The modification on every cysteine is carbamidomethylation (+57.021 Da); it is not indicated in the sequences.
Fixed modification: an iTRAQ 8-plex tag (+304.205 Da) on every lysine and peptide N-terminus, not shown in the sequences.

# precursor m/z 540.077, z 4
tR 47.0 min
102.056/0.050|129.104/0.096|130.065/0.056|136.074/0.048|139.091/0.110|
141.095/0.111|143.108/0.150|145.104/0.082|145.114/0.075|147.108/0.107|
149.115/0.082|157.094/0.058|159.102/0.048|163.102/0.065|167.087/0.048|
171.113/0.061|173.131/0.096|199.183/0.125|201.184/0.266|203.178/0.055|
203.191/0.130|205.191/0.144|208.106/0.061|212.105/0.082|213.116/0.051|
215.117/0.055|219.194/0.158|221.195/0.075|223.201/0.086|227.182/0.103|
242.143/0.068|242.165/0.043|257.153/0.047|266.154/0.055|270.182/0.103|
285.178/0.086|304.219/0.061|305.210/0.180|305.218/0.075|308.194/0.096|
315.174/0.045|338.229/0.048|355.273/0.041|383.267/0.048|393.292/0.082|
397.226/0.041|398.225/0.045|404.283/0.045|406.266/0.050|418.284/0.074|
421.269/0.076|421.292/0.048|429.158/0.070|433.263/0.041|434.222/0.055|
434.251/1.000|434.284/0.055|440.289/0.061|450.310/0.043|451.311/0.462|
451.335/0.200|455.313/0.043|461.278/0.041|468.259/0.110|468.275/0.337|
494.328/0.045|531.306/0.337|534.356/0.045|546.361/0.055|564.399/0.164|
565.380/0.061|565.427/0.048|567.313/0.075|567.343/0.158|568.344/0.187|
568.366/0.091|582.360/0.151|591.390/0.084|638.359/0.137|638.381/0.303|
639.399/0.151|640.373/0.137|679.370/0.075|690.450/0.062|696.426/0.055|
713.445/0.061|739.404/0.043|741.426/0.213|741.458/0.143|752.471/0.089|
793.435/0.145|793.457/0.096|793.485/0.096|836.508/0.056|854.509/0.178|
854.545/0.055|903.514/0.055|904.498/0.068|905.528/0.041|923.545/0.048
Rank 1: EPPLLLGVLQPNMK
Confidence: 0.99
Modified residues: only the fixed ones | Monoisotopic mass: 2156.2853 Da | Explained intensity: 29% | Source protein: Adipocyte plasma membrane-associated protein (APMAP, A0ABI7VY13) | Location: 145-158 | Species: Felis catus | Precursor neutral mass: 2156.279 Da
Matched peaks: y1+ 451.311 | y2+ 582.360 | y4+ 793.457 | y4++ 397.226 | y7++ 567.343 | b1+ 434.251 | b2+ 531.306 | b4+ 741.458 | b5+ 854.545 | y1-NH3+ 434.284 | y3-NH3+ 679.370 | y5-NH3+ 904.498 | b5-H2O+ 836.508 | a1+ 406.266 | internal-LGV 270.182 | internal-LLGV 383.267 | internal-PPLLLG 591.390 | immonium E 102.056

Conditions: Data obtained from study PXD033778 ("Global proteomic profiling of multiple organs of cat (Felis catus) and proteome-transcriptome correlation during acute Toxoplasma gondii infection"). Taxonomy: Felis catus. Experimental condition: time: 7 days post-infection. Enzyme: trypsin. Instrument for these spectra: TripleTOF 5600.